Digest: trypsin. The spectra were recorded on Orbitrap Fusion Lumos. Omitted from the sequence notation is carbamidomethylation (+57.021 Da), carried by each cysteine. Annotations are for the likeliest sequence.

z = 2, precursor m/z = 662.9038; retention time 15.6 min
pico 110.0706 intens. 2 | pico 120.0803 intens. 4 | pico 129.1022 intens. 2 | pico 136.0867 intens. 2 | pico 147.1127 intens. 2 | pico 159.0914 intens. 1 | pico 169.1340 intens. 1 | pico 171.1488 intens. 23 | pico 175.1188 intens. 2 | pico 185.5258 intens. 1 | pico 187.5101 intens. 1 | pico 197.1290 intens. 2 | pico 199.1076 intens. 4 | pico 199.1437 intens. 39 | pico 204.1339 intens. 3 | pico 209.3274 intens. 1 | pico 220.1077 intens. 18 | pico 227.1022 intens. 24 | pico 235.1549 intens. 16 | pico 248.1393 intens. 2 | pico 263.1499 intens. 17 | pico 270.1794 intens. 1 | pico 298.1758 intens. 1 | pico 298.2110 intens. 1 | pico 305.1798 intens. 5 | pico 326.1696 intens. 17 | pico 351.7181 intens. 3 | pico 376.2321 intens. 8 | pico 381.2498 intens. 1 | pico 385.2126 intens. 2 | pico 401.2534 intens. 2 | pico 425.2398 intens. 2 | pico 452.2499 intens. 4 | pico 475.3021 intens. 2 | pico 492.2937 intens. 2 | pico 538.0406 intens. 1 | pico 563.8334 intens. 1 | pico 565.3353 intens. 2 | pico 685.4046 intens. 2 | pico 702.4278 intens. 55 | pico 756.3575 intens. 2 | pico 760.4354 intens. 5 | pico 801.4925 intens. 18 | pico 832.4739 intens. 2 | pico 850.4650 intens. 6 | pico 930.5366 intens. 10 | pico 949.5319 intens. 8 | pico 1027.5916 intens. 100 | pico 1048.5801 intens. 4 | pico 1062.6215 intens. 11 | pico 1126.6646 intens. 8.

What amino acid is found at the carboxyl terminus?
Arginine (R)

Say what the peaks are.
120.0803: F immonium
169.1340: internal VP-CO
171.1488: a2
175.1188: y1
197.1290: internal VP
199.1076: internal PE-CO
199.1437: b2
227.1022: internal PE
298.2110: b3
326.1696: internal VPE
351.7181: y6++
381.2498: internal PLGI
401.2534: y7++
425.2398: internal VVPE
492.2937: y4
563.8334: y10++
685.4046: y6-NH3
702.4278: y6
801.4925: y7
930.5366: y8
1027.5916: y9
1126.6646: y10

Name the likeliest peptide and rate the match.
VVVPEVPLGIFR
Assignment confidence: 0.99
Other possibilities: n/a

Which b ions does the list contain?
b2 and b3.